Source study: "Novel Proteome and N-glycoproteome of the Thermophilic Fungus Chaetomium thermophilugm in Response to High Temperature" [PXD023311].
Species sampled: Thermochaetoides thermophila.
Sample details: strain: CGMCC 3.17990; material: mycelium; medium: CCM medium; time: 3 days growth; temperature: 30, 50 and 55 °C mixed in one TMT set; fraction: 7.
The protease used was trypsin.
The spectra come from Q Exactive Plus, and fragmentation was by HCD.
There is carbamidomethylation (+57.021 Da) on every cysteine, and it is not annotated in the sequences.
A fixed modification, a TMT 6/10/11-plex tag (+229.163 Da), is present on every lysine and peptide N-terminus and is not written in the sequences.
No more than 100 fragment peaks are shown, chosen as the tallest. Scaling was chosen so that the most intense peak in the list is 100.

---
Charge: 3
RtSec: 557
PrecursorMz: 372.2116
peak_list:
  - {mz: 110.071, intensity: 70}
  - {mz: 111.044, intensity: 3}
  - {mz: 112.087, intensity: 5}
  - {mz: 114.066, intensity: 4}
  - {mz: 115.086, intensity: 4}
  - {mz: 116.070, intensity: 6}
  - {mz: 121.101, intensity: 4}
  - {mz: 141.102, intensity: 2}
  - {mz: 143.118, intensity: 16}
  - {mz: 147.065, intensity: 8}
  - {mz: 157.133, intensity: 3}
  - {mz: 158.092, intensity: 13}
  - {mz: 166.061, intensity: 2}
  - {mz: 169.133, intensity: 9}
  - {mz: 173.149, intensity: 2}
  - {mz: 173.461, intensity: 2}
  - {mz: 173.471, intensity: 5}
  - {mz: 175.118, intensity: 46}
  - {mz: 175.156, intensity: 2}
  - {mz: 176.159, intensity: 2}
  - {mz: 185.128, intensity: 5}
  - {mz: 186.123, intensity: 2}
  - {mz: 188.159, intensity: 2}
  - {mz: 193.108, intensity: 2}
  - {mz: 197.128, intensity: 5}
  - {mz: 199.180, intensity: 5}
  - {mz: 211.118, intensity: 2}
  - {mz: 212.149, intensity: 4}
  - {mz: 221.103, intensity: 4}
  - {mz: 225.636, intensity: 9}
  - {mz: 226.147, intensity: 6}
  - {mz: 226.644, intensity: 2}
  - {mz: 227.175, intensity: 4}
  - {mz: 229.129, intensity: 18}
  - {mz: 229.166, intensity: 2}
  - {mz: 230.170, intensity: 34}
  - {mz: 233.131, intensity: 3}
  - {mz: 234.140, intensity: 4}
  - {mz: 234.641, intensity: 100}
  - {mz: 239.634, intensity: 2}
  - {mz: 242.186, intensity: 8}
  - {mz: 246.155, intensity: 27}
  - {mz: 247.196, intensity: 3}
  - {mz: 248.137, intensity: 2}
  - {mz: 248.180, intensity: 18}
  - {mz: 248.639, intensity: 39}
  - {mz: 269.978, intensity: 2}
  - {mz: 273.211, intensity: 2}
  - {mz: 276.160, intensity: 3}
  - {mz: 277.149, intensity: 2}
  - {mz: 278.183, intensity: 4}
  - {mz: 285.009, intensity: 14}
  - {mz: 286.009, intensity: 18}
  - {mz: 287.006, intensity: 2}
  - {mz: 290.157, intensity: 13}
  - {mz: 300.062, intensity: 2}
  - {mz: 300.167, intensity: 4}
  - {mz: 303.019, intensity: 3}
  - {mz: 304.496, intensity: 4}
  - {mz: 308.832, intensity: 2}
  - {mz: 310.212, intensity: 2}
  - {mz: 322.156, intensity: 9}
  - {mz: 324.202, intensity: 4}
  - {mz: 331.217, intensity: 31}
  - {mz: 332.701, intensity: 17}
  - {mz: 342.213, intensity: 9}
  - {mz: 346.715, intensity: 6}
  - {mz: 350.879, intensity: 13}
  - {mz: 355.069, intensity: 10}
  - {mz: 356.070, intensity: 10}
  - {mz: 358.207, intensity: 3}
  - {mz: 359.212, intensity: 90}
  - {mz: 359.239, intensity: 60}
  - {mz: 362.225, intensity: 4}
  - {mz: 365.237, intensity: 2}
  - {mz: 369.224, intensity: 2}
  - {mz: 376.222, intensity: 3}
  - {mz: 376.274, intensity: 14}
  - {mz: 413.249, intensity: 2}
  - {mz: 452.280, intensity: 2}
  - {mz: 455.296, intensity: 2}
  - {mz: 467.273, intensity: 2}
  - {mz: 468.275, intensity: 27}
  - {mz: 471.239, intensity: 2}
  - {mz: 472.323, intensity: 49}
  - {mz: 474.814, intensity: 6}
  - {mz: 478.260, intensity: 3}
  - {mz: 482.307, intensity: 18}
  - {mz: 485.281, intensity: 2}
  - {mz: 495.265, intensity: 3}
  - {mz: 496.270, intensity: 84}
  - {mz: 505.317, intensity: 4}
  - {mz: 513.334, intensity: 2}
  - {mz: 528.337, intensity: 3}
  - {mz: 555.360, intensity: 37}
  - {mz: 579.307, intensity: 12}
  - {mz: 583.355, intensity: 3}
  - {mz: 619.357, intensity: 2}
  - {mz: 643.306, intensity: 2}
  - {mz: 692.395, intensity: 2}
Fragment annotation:
175.12 y1 +R
246.16 y2 +A
359.24 y3 +L
472.32 y4 +L
619.36 y5 +M[Oxidation]
359.21 b1 +E
496.27 b2 +H
248.64 b2++
643.31 b3 +M[Oxidation]
322.16 b3++
158.09 y1-NH3
229.13 y2-NH3
342.21 y3-NH3
455.30 y4-NH3
555.36 y5-CH4SO
478.26 b2-H2O
239.63 b2-H2O++
579.31 b3-CH4SO
692.40 b4-CH4SO
331.22 a1
468.28 a2
350.88 p-CH4SO+++
157.13 internal-LA-CO
185.13 internal-LA
199.18 internal-LL-CO
227.18 internal-LL
110.07 H immonium
112.09 R-NH3 immonium
230.17 whole tag
Match: EHM[Oxidation]LLAR [99%]
Mods: oxidation on M3 | Molecular formula: C45[13C]4H84N13[15N]O13S | Calculated monoisotopic mass: 1113.6168 Da | Precursor error: -3.4 ppm | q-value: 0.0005 | Taxon: Chaetomium thermophilum | Observed mass: 1113.613 Da | Order not shown by the fragments: none